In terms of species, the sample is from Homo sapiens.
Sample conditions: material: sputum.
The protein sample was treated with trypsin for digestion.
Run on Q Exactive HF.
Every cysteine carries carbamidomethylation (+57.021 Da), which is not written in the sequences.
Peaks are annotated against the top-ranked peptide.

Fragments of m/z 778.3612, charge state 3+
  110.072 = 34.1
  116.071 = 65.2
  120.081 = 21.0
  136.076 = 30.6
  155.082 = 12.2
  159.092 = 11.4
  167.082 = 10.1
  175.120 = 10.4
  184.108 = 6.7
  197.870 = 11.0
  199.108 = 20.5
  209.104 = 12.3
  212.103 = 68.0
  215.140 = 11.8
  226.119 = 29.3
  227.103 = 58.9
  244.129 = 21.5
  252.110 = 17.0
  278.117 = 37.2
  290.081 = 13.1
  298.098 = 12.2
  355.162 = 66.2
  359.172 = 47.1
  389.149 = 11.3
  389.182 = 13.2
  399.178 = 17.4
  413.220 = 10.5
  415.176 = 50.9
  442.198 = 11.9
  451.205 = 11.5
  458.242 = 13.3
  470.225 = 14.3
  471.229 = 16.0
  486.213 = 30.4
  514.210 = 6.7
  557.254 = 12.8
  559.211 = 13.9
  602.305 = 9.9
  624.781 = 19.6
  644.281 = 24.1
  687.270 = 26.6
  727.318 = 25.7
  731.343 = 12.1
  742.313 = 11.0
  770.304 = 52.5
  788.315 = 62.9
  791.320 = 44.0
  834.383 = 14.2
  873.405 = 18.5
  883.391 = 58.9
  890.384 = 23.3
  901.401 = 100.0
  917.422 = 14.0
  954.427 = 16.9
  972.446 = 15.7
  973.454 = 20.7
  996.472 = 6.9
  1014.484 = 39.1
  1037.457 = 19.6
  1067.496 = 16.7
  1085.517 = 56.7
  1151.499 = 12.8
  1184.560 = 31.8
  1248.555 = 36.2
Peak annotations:
- 110.072: immonium H
- 120.081: immonium F
- 184.108: internal PN-CO
- 209.104: internal AH
- 212.103: internal PN
- 215.140: internal TL
- 252.110: b3
- 278.117: y2
- 298.098: internal HC
- 359.172: internal PNF
- 399.178: b4
- 415.176: y3
- 442.198: b9-H2O²⁺
- 451.205: b9²⁺
- 458.242: internal PNFV
- 486.213: y4
- 557.254: y5
- 559.211: b5
- 624.781: y11²⁺
- 644.281: y6
- 687.270: b7
- 727.318: y7-CH4SO
- 770.304: b8-H2O
- 788.315: b8
- 791.320: y7
- 873.405: a9
- 883.391: b9-H2O
- 890.384: y8
- 901.401: b9
- 973.454: y9-CH4SO
- 996.472: b10-H2O
- 1014.484: b10
- 1037.457: y9
- 1085.517: b11
- 1151.499: y10
- 1184.560: y11-CH4SO
- 1248.555: y11
Top hit: GGHFCGATLIAPNFVM(ox)SAAHCV (99%)
Theoretical neutral mass: 2332.0551 Da
Share of listed intensity explained: 67%
Backbone bonds with an ion: 17 of 21
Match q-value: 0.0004
Source protein: Neutrophil elastase (ELANE, P08246)
Order not fixed by the main ion series: G1-H3, G6-A7, C21-V22